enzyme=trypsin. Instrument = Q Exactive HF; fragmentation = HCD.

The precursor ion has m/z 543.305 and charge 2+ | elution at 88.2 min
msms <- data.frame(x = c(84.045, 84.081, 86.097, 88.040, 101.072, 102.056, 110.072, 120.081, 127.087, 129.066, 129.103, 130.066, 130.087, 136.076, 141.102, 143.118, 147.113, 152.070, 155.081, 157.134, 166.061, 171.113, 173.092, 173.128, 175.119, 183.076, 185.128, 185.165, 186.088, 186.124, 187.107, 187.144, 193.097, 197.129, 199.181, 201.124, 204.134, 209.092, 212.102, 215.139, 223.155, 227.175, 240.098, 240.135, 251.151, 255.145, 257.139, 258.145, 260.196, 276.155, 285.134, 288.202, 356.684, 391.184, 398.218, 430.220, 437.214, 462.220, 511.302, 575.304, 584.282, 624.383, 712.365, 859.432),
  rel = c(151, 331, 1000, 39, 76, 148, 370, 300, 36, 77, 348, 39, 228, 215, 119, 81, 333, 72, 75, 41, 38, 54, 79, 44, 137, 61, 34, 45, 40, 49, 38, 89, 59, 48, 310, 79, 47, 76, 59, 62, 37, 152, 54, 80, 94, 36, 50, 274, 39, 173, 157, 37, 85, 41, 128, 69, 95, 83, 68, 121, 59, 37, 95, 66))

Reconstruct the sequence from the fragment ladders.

The precursor is at m/z 543.305, its charge is 2+, and its neutral mass is 1084.595 Da.

y series, read from the C-terminus, beginning at water plus a proton (19.018):
y1 147.113: +128.095 = K
y2 276.155: +129.042 = E
y3 391.184: +115.029 = D
y4 462.220: +71.036 = A
y5 575.304: +113.084 = L/I
y6 712.365: +137.061 = H
y7 859.432: +147.067 = F
Last y ion to MH+: 226.17 = a mass that would fit L/I + L/I

With a proton (1.007) as the starting point, the b ladder from the N-terminus reads:
b2 227.175: +226.168 = a mass that would fit L/I + L/I
b4 511.302: +284.127 = perhaps F + H (order unknown)
b5 624.383: +113.081 = L/I

Putting the steps together: <226.168>FHLADEK. This is not a full sequence. L is written for L/I.

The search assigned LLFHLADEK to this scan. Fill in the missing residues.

LL accounts for the 226.168 gap (calc. 226.168).
Whole peptide: calculated 1084.592 Da, measured 1084.595.

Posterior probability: 99%
Peak annotations:
84.05,Imm-E-H2O
84.08,Imm-K-NH3
86.10,Imm-L/I
88.04,Imm-D
102.06,Imm-E
110.07,Imm-H
120.08,Imm-F
129.10,y1-H2O
130.09,y1-NH3
147.11,y1
157.13,int LA-CO
185.13,int LA
199.18,a2
223.16,int HL-CO
227.18,b2
251.15,int HL
257.14,int FH-CO
258.15,y2-H2O
276.16,y2
285.13,int FH
356.68,y6^2
391.18,y3
398.22,int LFH
430.22,y7^2
437.21,int HLAD
462.22,y4
511.30,b4
575.30,y5
624.38,b5
712.37,y6
859.43,y7